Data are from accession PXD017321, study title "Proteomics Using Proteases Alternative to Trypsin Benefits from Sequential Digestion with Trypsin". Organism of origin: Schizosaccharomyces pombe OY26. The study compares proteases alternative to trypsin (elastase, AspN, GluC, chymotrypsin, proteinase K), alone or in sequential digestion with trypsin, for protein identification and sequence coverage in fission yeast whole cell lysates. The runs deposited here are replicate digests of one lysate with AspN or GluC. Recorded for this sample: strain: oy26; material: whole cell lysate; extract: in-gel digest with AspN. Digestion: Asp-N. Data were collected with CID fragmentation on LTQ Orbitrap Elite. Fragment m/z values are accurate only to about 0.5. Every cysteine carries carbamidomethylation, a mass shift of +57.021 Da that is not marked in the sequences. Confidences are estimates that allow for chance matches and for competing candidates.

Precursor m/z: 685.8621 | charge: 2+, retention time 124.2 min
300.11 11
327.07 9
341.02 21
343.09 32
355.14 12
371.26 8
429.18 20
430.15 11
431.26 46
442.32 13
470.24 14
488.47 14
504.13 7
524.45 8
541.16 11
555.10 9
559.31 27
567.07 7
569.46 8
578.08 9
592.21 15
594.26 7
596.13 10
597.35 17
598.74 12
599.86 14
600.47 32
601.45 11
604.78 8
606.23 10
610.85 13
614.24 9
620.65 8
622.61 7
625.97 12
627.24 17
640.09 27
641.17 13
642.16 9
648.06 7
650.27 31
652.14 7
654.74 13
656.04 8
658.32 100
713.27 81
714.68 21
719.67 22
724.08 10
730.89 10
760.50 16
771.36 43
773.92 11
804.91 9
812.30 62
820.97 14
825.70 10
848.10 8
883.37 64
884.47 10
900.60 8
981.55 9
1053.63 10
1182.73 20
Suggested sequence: DVQQEIVAGLEAV (confidence 99%)
Calculated mass: 1369.7089 Da
Mass error: +0.5 ppm
Intensity explained: 50%
Bond coverage: 9 of 12
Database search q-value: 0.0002
Protein match: Probable oxygen-dependent coproporphyrinogen-III oxidase (hem13, Q9UTE2)
Annotated peaks: 431.26: y4 | 559.31: y6 | 658.32: y7 | 771.36: y8 | 900.60: y9 | 343.09: b3 | 600.47: b5 | 713.27: b6 | 812.30: b7 | 883.37: b8 | 1053.63: b10 | 1182.73: b11 | 300.11: y3-18 | 470.24: y5-18 | 601.45: b5 M+1 | 884.47: b8 M+1